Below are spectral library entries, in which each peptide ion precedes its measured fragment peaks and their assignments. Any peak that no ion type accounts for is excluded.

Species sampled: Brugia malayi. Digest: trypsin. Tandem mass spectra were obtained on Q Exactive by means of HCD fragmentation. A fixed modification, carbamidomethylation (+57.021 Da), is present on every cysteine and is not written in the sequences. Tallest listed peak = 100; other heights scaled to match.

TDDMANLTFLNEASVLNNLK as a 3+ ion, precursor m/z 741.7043
102.055 23 imm E
104.053 12 imm M
120.080 100 imm F
129.102 9 y1-H2O
130.086 9 y1-NH3
147.112 24 y1
186.086 9 internal AN
189.086 9 a2
200.139 13 internal NL-CO
216.097 12 internal NE-CO
217.081 37 b2
219.079 10 internal DM-CO
221.127 21 internal TF-CO
226.081 28 internal NE-H2O
228.133 45 internal NL
229.092 26 internal NN
244.092 25 internal NE
247.074 7 internal DM
249.122 10 internal TF
260.196 11 y2
314.097 7 b3-H2O
315.129 10 internal NEA
332.107 71 b3
342.175 12 internal LNN
357.212 11 y3-NH3
374.238 8 y3
471.251 8 y4-NH3
488.281 39 y4
516.174 10 b5-H2O
601.365 60 y5
631.201 9 b6-NH3
648.224 7 b6
700.433 27 y6
761.309 10 b7
787.463 73 y7
844.345 11 b8-H2O
858.501 49 y8
991.413 9 b9-H2O
1101.581 33 y10
Match confidence: 0.99

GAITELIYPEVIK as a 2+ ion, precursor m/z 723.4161
101.071 11 a2
102.054 8 imm E
129.101 22 y1-H2O
130.086 9 y1-NH3
136.075 40 imm Y
147.112 25 y1
187.143 6 internal IT-CO
197.127 30 internal IT-H2O
199.106 20 internal PE-CO
199.179 5 internal LI-CO
203.101 21 internal TE-CO
213.086 7 internal TE-H2O
215.137 34 internal IT
227.101 100 internal PE
227.174 6 internal LI
231.096 42 internal TE
233.127 6 internal YP-CO
242.148 32 b3
243.132 9 internal EL
260.195 22 y2
261.121 8 internal YP
325.184 16 b4-H2O
326.168 88 internal PEV
343.194 24 b4
344.179 36 internal ITE
390.163 8 internal YPE
439.252 8 internal PEVI
454.226 28 b5-H2O
472.236 26 b5
489.230 9 internal YPEV
567.309 10 b6-H2O
585.318 19 b6
585.359 55 y5
602.839 6 y10²⁺
698.400 8 b7
748.417 97 y6
861.501 50 y7
974.583 64 y8
1103.623 28 y9
1204.668 22 y10
Match confidence: 0.99